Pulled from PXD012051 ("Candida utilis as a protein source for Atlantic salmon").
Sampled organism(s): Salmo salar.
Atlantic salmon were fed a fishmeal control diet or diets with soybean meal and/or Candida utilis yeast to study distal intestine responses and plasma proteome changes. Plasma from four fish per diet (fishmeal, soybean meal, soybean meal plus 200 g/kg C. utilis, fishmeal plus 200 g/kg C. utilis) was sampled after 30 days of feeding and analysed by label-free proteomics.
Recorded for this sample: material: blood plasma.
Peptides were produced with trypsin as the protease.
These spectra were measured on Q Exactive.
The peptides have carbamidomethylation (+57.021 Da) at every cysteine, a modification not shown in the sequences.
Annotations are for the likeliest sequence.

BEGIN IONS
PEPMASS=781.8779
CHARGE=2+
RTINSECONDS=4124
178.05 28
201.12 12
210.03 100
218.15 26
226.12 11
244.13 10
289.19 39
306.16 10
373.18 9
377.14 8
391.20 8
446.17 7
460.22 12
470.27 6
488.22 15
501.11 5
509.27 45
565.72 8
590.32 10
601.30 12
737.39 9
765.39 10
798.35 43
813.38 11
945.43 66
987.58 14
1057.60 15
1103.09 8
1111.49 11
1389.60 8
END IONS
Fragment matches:
ion	m/z
y2-NH3	201.12
y2	218.15
b2-H2O	226.12
b2	244.13
y3	289.19
b3-H2O	373.18
DFN internal	377.14
b3	391.20
b4-NH3	488.22
y5	509.27
b5-NH3	601.30
a6	737.39
b6	765.39
y8	798.35
y9	945.43
b10	1111.49
First choice: KDFNLFSSDGYAAK, confident, 99%
Modifications: none
Molecular formula: C71H103N17O23
Precursor mass error: -0.0 ppm
Matched intensity: 58%
Observed mass: 1561.741 Da
Residues the ladder does not order: K1-D2, N4-L5, S7-D9, A13-K14